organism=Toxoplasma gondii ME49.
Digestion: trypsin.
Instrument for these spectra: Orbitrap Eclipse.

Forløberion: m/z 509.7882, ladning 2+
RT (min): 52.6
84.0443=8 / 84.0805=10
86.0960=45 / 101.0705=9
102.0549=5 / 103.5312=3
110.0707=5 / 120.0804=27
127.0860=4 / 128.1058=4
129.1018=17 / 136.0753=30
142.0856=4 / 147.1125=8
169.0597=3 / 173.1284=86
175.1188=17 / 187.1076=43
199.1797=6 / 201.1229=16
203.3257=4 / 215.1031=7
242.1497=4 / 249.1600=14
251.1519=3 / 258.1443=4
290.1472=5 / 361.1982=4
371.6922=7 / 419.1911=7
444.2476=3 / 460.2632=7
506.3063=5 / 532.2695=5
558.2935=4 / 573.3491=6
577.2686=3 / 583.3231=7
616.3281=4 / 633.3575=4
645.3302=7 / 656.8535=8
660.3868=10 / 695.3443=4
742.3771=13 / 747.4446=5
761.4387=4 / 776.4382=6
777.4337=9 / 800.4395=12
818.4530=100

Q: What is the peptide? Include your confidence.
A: TVGTSIVWR
How sure: 0.99

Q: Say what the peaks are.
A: 86.0960 L/I immonium, 173.1284 a2, 175.1188 y1, 201.1229 b2, 258.1443 b3, 361.1982 y2, 460.2632 y3, 573.3491 y4, 660.3868 y5, 761.4387 y6, 800.4395 y7-H2O, 818.4530 y7